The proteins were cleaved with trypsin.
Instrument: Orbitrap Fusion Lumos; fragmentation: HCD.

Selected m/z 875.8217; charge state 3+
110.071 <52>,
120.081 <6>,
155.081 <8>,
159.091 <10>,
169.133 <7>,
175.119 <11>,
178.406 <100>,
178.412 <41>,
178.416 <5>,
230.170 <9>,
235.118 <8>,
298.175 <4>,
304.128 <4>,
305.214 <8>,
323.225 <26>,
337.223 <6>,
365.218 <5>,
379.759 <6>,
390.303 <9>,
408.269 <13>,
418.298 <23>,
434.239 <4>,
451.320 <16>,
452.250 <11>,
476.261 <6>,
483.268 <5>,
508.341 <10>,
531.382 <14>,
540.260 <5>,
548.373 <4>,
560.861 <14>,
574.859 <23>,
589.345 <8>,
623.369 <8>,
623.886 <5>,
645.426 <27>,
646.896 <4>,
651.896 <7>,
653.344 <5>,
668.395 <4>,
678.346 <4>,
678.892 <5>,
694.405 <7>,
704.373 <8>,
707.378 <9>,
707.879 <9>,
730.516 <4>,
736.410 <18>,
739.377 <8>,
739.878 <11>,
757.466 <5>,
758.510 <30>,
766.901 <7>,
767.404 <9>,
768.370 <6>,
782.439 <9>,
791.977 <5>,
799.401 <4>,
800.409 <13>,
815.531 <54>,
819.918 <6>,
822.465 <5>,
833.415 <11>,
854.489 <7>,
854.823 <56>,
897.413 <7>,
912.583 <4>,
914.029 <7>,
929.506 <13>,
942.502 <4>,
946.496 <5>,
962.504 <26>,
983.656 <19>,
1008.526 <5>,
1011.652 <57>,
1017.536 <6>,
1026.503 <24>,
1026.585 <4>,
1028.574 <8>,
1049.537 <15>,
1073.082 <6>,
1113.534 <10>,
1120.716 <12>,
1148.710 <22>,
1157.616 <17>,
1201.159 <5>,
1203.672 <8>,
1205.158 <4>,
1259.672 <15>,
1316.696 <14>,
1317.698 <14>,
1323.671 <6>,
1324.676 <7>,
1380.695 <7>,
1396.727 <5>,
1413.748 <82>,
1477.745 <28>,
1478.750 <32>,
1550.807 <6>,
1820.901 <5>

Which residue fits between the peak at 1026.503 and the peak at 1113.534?
The step is 87.031; serine (S) has residue mass 87.032 and matches it.

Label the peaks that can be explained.
- 175.12: y1
- 800.41: y7
- 1026.50: y9
- 1113.53: y10
- 1323.67: y12
- 1380.70: y13
- 1477.75: y14
- 739.38: y14^2+
- 418.30: b1
- 531.38: b2
- 645.43: b3
- 758.51: b4
- 815.53: b5
- 912.58: b6
- 1011.65: b7
- 1148.71: b8
- 574.86: b8^2+
- 651.90: b10^2+
- 736.41: y7-64
- 962.50: y9-64
- 1049.54: y10-64
- 1259.67: y12-64
- 1316.70: y13-64
- 1413.75: y14-64
- 707.38: y14-64^2+
- 1550.81: y15-64
- 799.40: y15-17^2+
- 390.30: a1
- 730.52: a4
- 983.66: a7
- 1120.72: a8
- 854.49: prec-64^3+
- 298.18: internal PLS
- 365.22: internal PGPL
- 452.25: internal PGPLS
- 110.07: immonium H
- 305.21: whole tag
- 707.88: y14-64^2+ iso1
- 739.88: y14^2+ iso1
- 1317.70: y13-64 iso1
- 1324.68: y12 iso1
- 1478.75: y14 iso1

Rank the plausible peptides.
[+304.2071]-IINLGPVHPGPLSPEPQPM[+15.9949]GVR
Conf.: confident
Not ruled out: none

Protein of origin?
Type 1 phosphatidylinositol 4,5-bisphosphate 4-phosphatase (PIP4P1, Q86T03), residues 150 to 171.